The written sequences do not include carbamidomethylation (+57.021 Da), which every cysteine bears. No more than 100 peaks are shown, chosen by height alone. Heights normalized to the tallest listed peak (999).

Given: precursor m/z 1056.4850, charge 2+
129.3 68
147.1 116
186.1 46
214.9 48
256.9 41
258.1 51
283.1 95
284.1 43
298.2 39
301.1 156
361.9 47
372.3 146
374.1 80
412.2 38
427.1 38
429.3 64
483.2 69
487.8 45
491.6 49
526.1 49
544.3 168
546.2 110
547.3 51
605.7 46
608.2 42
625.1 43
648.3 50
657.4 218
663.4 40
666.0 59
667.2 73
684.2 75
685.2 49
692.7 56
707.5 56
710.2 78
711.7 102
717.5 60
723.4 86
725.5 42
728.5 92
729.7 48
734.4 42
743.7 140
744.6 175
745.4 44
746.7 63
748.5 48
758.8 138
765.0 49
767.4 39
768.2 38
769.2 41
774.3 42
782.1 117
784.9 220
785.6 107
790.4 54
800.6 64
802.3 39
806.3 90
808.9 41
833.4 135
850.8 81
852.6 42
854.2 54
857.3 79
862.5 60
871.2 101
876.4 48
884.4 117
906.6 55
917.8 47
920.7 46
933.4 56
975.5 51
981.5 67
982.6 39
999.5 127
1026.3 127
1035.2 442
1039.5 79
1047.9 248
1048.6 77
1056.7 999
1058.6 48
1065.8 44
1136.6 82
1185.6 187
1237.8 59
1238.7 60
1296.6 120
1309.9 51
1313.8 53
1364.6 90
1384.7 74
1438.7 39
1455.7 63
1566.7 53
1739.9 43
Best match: (+43.01)-GSLAGDLAAQGEHNSDGDVQK (0.90)
Modified residues: carbamylation on the N-terminus; Formula: C84H134N28O36; Calculated monoisotopic mass: 2110.9516 Da; Error: +1.8 ppm; Bond coverage: 13 of 20; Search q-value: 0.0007; Protein: Fructose-1,6-bisphosphatase class 1 (fbp, A9W1C8)
Identified fragments: 147.1 y1 | 301.1 b3 | 372.3 b4 | 429.3 b5 | 544.3 b6 | 546.2 y5 | 547.3 y5 isotope | 657.4 b7 | 728.5 b8 or y14++ | 748.5 y7 | 784.9 y15++ | 862.5 y8 | 871.2 y17++ | 906.6 y18++ | 981.5 y9-H2O | 982.6 y9-H2O isotope | 999.5 y9 | 1047.9 p-H2O++ | 1185.6 y11 | 1296.6 y12-NH3 | 1313.8 y12 | 1364.6 b14 | 1384.7 y13 | 1438.7 y14-NH3 | 1455.7 y14 | 1566.7 b16

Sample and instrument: Organism: Methylorubrum extorquens PA1. Conditions of this sample: strain: PA1; material: bacterial cells. For digestion, trypsin was used. For these measurements the instrument was Orbitrap Fusion and fragmentation was done by HCD. Expect fragment mass errors of up to 0.5 m/z.